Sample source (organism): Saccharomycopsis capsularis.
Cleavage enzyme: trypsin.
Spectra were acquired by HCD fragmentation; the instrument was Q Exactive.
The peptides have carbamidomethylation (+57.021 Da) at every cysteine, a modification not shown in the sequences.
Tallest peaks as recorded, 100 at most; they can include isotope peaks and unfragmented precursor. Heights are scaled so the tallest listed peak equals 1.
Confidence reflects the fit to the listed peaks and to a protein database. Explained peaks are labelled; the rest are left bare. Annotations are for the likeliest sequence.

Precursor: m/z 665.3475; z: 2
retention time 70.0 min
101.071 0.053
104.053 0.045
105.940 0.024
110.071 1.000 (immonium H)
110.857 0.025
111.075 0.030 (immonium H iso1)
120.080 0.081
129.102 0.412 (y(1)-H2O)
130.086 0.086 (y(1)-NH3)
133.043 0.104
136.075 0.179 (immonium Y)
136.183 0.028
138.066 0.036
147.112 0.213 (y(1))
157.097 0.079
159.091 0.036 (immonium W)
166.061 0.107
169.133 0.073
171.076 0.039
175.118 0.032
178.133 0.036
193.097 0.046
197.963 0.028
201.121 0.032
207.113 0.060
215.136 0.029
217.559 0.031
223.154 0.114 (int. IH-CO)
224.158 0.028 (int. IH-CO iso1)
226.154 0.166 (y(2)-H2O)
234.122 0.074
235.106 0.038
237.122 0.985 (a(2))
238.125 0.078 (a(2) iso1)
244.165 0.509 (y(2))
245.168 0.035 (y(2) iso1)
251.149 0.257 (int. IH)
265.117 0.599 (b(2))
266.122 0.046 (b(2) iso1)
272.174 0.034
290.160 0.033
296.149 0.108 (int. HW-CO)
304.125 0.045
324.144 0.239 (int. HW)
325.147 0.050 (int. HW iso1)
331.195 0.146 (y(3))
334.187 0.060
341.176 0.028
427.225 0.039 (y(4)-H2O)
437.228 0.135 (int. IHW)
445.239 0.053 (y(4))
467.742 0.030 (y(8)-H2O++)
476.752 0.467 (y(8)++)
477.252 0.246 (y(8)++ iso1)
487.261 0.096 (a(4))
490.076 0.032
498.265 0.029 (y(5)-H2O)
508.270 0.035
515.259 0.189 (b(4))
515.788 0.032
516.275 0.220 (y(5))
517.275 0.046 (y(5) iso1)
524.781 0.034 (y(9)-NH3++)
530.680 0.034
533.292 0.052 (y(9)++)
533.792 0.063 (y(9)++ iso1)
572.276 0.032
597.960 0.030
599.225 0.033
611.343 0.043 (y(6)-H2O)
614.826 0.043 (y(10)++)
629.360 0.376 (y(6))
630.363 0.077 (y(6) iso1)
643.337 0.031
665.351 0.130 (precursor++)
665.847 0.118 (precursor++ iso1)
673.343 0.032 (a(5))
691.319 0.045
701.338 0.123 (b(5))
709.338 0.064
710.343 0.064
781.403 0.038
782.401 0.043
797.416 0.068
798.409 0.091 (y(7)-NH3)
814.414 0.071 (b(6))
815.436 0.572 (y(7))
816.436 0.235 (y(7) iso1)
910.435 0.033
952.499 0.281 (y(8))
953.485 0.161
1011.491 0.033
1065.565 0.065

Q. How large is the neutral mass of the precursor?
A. Take the m/z, subtract 1.00728, multiply what remains by 2, and you get 1328.680 Da.

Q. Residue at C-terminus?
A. Lysine, written K.

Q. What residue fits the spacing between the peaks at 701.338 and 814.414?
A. That is a gap of 113.076, so it matches leucine or isoleucine (L/I) (residue mass 113.084).

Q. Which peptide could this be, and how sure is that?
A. {"TYIHWLANSPK": "99%"}

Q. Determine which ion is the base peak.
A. m/z 110.071, ion immonium H, the immonium ion of histidine.

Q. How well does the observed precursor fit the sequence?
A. The theoretical m/z is 665.3511, which gives an error of -5.5 ppm.

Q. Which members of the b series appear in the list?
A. b2, b4, b5 and b6.